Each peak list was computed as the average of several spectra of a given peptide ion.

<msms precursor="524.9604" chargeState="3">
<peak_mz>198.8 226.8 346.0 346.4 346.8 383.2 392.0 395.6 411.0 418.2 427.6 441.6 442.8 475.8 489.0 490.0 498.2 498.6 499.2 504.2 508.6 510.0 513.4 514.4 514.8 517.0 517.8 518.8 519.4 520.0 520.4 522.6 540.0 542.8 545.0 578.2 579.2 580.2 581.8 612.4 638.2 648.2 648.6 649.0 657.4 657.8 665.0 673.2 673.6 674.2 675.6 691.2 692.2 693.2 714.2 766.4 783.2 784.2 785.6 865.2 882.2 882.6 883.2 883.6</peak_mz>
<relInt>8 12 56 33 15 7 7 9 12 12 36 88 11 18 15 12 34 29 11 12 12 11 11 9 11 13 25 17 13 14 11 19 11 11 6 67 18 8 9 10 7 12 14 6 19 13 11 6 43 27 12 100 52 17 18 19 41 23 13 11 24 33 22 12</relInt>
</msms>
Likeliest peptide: LIAIEENVIC(cam)SALK (99%)
Modified residues: carbamidomethylation on C10; Chemical formula: C69H121N17O22S; Calculated monoisotopic mass: 1571.8593 Da; Share of listed intensity explained: 47%; Backbone bonds with an ion: 8 of 13
Ion assignments: y_6²⁺ = 346.0; b_7²⁺ = 392.0; y_7²⁺ = 395.6; b_4 = 411.0; y_4 = 418.2; b_8²⁺ = 441.6; b_9²⁺ = 498.2; y_5 or b_10²⁺ = 578.2; y_10²⁺ = 581.8; y_11²⁺ = 638.2; b_12²⁺ = 657.4; y_6-H2O = 673.2; y_12²⁺ = 673.6; y_6 = 691.2; y_6+i = 692.2; b_7 = 783.2; b_7+i = 784.2; b_8 = 882.2

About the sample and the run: Sample from Danio rerio. Peptides were fragmented with CID. Expect fragment mass errors of up to 0.5 m/z.